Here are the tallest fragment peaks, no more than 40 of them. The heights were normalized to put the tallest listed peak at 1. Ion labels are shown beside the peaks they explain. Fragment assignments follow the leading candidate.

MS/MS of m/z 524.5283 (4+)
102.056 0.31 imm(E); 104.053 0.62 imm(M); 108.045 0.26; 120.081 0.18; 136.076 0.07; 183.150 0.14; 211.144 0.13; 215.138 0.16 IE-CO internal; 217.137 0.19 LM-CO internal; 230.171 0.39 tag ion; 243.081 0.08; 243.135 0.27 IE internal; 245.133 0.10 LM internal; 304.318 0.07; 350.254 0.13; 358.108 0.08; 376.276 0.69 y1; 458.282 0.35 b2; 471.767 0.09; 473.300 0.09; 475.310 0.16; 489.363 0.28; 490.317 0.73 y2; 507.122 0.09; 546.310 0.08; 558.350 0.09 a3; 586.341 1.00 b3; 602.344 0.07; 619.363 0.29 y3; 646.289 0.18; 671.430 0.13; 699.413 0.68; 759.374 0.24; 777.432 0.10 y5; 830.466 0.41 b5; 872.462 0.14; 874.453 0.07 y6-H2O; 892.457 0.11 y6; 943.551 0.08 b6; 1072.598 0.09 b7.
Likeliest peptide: (tmt)-IDQLMIEMDGTENK(tmt) [very high, 99%]
Calculated monoisotopic mass: 2094.0743 Da
Share of listed intensity explained: 64%
Bond coverage: 10 of 13
Stretches of unproven order: I1-D2, L4-M5, G10-T11

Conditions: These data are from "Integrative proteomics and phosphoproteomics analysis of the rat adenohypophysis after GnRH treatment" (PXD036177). Origin (species): Rattus norvegicus. Recorded for this sample: material: adenohypophysis; multiplexed conditions: negative control and GnRH (gonadorelin) treated. Peptides were produced with trypsin as the protease. Acquisition: HCD on Q Exactive HF.